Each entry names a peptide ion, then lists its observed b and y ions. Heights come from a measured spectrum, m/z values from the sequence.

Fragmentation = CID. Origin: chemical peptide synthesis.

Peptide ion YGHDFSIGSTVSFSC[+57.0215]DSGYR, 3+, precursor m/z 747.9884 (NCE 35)
338.182 (6%) y2
358.151 (2%) b3
379.150 (5%) y6++
395.204 (10%) y3
410.685 (2%) b7++
422.666 (6%) y7++
439.196 (4%) b8++
473.178 (4%) b4
482.236 (21%) y4
496.201 (12%) y8++
533.235 (10%) b10++
539.717 (18%) y9++
582.770 (18%) b11++
589.251 (10%) y10++
597.263 (22%) y5
620.246 (8%) b5
626.286 (24%) b12++
639.775 (12%) y11++
683.291 (14%) y12++
699.820 (18%) b13++
707.278 (4%) b6
711.801 (22%) y13++
757.293 (26%) y6
768.343 (4%) y14++
811.859 (4%) y15++
820.362 (11%) b7
823.351 (8%) b15++
844.325 (74%) y7
877.384 (8%) b8
880.865 (18%) b16++
885.394 (4%) y16++
924.381 (18%) b17++
942.907 (4%) y17++
952.891 (11%) b18++
964.416 (14%) b9
991.394 (55%) y8
1011.437 (5%) y18++
1034.423 (22%) b19++
1065.464 (10%) b10
1078.426 (100%) y9
1164.532 (19%) b11
1177.494 (9%) y10
1251.564 (6%) b12
1278.542 (2%) y11
1365.574 (1%) y12
1398.632 (2%) b13

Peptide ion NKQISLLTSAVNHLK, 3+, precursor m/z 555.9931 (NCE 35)
199.132 (6%) y3++
243.145 (8%) b2
256.153 (2%) y4++
260.197 (8%) y2
286.164 (2%) b5++
305.687 (2%) y5++
341.206 (6%) y6++
342.706 (4%) b6++
371.204 (9%) b3
384.722 (15%) y7++
397.256 (9%) y3
399.248 (8%) b7++
435.246 (25%) y8++
449.771 (15%) b8++
484.288 (23%) b4
491.788 (25%) y9++
493.287 (11%) b9++
511.299 (30%) y4
528.806 (79%) b10++
548.330 (15%) y10++
571.320 (11%) b5
578.340 (6%) b11++
591.846 (9%) y11++
610.367 (42%) y5
635.362 (8%) b12++
648.388 (100%) y12++
681.404 (32%) y6
684.404 (36%) b6
703.891 (36%) b13++
712.417 (58%) y13++
760.433 (36%) b14++
768.436 (57%) y7
776.464 (17%) y14++
797.488 (25%) b7
869.484 (40%) y8
898.536 (6%) b8
982.568 (9%) y9

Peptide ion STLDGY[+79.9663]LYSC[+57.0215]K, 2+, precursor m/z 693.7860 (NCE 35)
302.171 (3%) b3
307.143 (5%) y2
394.175 (31%) y3
417.198 (14%) b4
457.180 (1%) y6++
474.219 (4%) b5
485.691 (4%) y7++
543.204 (5%) y8++
557.239 (29%) y4
599.746 (100%) y9++
650.270 (17%) y10++
670.323 (35%) y5
717.249 (40%) b6
830.333 (25%) b7
913.353 (14%) y6
970.374 (56%) y7
993.396 (17%) b8
1080.429 (4%) b9
1085.401 (74%) y8
1198.485 (15%) y9
1240.459 (5%) b10

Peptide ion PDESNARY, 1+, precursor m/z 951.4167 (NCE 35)
338.182 (2%) y2
610.294 (22%) y5
739.337 (100%) y6
770.343 (11%) b7
854.364 (2%) y7

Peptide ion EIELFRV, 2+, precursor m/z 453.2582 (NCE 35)
243.134 (9%) b2
274.187 (100%) y2
332.195 (7%) y5++
372.177 (4%) b3
394.719 (3%) b6++
421.256 (79%) y3
485.261 (1%) b4
534.340 (26%) y4
663.382 (20%) y5
788.430 (1%) b6

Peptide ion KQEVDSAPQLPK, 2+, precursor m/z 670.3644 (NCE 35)
244.166 (44%) y2
257.161 (7%) b2
357.250 (15%) y3
370.719 (1%) y7++
386.203 (6%) b3
485.308 (12%) y4
492.243 (3%) b9++
542.288 (5%) y10++
548.785 (7%) b10++
582.361 (76%) y5
597.312 (79%) b11++
600.299 (39%) b5
606.317 (25%) y11++
653.398 (48%) y6
687.331 (5%) b6
740.430 (74%) y7
758.368 (37%) b7
855.421 (59%) b8
954.525 (44%) y9
983.479 (17%) b9
1083.568 (65%) y10
1096.563 (100%) b10
1193.616 (5%) b11
1211.627 (38%) y11

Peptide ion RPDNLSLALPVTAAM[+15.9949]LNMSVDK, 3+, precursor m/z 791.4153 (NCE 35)
262.140 (10%) y2
298.661 (3%) b5++
342.177 (3%) b6++
361.208 (10%) y3
369.188 (5%) b3
398.719 (7%) b7++
403.707 (3%) y7++
434.238 (8%) b8++
448.240 (38%) y4
477.225 (5%) y8++
483.231 (3%) b4
490.780 (21%) b9++
512.744 (7%) y9++
539.306 (16%) b10++
548.262 (7%) y10++
579.281 (25%) y5
588.840 (15%) b11++
596.315 (10%) b5
598.786 (15%) y11++
639.364 (11%) b12++
648.320 (7%) y12++
674.883 (26%) b13++
683.347 (13%) b6
693.324 (52%) y6
696.847 (100%) y13++
710.401 (44%) b14++
753.389 (44%) y14++
783.919 (5%) b15++
796.431 (5%) b7
806.408 (20%) y7
840.461 (56%) b16++
845.449 (10%) y16++
867.468 (30%) b8
888.965 (10%) y17++
897.483 (36%) b17++
945.507 (8%) y18++
953.443 (36%) y8
963.003 (57%) b18++
980.552 (69%) b9
1002.529 (10%) y19++
1006.519 (41%) b19++
1024.480 (46%) y9
1056.053 (71%) b20++
1060.042 (7%) y20++
1077.605 (16%) b10
1095.517 (20%) y10
1108.569 (7%) y21++
1113.567 (48%) b21++
1176.674 (11%) b11
1196.565 (18%) y11
1277.721 (5%) b12
1295.633 (7%) y12
1348.758 (3%) b13
1392.686 (23%) y13
1419.795 (3%) b14

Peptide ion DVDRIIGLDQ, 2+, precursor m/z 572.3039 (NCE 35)
262.103 (48%) y2
375.187 (4%) y3
432.209 (41%) y4
441.756 (3%) b8++
486.231 (2%) b4
499.269 (3%) b9++
545.293 (14%) y5
599.315 (15%) b5
658.377 (1%) y6
712.399 (71%) b6
769.420 (7%) b7
882.504 (100%) b8
929.505 (4%) y8
997.531 (13%) b9

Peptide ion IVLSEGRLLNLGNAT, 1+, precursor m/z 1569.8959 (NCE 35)
755.441 (15%) b7
868.525 (4%) b8
971.563 (3%) y9
981.609 (6%) b9
1028.585 (100%) y10
1095.652 (21%) b10
1157.627 (8%) y11
1208.736 (9%) b11
1244.659 (7%) y12
1265.758 (5%) b12
1357.743 (6%) y13
1379.801 (24%) b13
1450.838 (34%) b14
1456.812 (5%) y14

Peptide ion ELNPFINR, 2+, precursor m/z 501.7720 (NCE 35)
175.119 (7%) y1
243.134 (15%) b2
289.162 (64%) y2
323.687 (29%) y5++
357.177 (12%) b3
380.709 (31%) y6++
402.246 (22%) y3
437.251 (4%) y7++
549.314 (8%) y4
601.298 (1%) b5
646.367 (100%) y5
714.382 (3%) b6
760.410 (26%) y6
828.425 (1%) b7
873.494 (2%) y7

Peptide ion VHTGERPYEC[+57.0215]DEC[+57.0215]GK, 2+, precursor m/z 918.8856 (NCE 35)
338.182 (7%) b3
364.165 (26%) y3
395.204 (1%) b4
493.208 (40%) y4
524.246 (9%) b5
608.234 (10%) y5
615.272 (1%) b10++
657.266 (1%) y10++
672.786 (10%) b11++
680.347 (38%) b6
737.307 (17%) b12++
750.298 (15%) y12++
768.265 (36%) y6
777.400 (2%) b7
800.822 (97%) y13++
817.322 (29%) b13++
845.833 (47%) b14++
869.351 (48%) y14++
897.308 (21%) y7
940.464 (14%) b8
1060.371 (3%) y8
1069.506 (46%) b9
1157.424 (41%) y9
1229.537 (10%) b10
1313.525 (20%) y10
1344.564 (100%) b11
1442.568 (2%) y11
1473.606 (52%) b12
1499.589 (18%) y12
1600.637 (24%) y13
1633.637 (5%) b13
1690.658 (4%) b14

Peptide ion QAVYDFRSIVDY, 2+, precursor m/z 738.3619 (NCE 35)
297.108 (41%) y2
299.171 (19%) b3
396.177 (19%) y3
462.235 (6%) b4
484.235 (2%) b8++
507.748 (1%) y8++
509.261 (6%) y4
540.777 (18%) b9++
577.262 (17%) b5
589.280 (11%) y9++
590.311 (40%) b10++
596.293 (10%) y5
638.814 (100%) y10++
647.825 (87%) b11++
674.333 (5%) y11++
724.330 (5%) b6
752.394 (23%) y6
880.431 (13%) b7
899.462 (61%) y7
967.463 (5%) b8
1014.489 (40%) y8
1080.547 (44%) b9
1177.552 (69%) y9
1179.616 (41%) b10
1276.621 (29%) y10
1294.643 (2%) b11
1347.658 (2%) y11